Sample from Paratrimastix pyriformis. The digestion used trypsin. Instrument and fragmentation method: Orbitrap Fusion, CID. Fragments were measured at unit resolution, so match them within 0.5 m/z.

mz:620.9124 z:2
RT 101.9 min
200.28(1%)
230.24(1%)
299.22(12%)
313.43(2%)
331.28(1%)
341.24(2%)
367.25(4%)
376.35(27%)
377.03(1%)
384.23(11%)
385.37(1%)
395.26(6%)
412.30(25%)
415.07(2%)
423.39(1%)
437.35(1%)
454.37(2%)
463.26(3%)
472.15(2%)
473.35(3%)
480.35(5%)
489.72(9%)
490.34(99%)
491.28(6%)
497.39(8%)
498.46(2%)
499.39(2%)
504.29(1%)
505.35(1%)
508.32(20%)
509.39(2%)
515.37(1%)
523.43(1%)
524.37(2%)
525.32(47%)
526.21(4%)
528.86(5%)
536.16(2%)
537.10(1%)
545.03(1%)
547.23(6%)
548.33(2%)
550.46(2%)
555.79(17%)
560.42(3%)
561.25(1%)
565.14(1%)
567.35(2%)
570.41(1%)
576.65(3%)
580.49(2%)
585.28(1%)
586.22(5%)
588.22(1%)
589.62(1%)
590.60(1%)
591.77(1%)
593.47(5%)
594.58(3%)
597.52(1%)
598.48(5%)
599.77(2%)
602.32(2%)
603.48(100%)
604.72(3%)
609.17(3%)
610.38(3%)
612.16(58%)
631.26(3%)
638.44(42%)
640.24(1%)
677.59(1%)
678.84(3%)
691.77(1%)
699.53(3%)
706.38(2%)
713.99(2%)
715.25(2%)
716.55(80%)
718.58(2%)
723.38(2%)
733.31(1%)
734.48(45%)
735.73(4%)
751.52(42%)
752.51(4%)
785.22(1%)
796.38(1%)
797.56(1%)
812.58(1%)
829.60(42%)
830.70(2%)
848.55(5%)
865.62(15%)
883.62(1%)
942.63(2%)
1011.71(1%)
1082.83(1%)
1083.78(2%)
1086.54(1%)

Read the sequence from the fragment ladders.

Precursor: m/z 620.9124; charge: 2+; neutral mass: 1239.810 Da.

y ladder as read from the C-terminus, with water plus a proton (19.018) as the base:
y1 376.35: +357.33 = K(+229.16)
y2 490.34: +113.99 = N
y3 603.48: +113.14 = L/I
y4 716.55: +113.07 = L/I
y5 829.60: +113.05 = L/I
y6 942.63: +113.03 = L/I
MH+ - last y ion: 298.19 = residues not identified by this step

b series, read from the N-terminus, starting from a proton (1.007):
b 299.22: +298.21 = residues not identified by this step
b 412.30: +113.08 = L/I
b 525.32: +113.02 = L/I
b 638.44: +113.12 = L/I
b 751.52: +113.08 = L/I
b 865.62: +114.10 = N
Whole peptide (MH+, less water) minus the last b ion: 357.19 = K(+229.16)

That gives <298.21>LLLLNK[+229.1629]; these steps do not settle the rest. Each L may be isoleucine.

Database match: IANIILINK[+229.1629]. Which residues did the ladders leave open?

IAN accounts for the 298.21 gap (calc. 298.164).
Peptide mass: 1239.812 Da (calculated).

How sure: secure
Identified fragments: 299.22 (b3); 376.35 (y1); 384.23 (a4); 395.26 (b4-17); 412.30 (b4); 473.35 (y2-17); 490.34 (y2); 491.28 (y2 M+1); 497.39 (a5); 508.32 (b5-17); 509.39 (b5-17 M+1); 525.32 (b5); 526.21 (b5 M+1); 528.86 (y7^2); 603.48 (y3); 612.16 (parent-18^2); 638.44 (b6); 699.53 (y4-17); 716.55 (y4); 734.48 (b7-17); 751.52 (b7); 752.51 (b7 M+1); 829.60 (y5); 830.70 (y5 M+1); 848.55 (b8-17); 865.62 (b8); 942.63 (y6)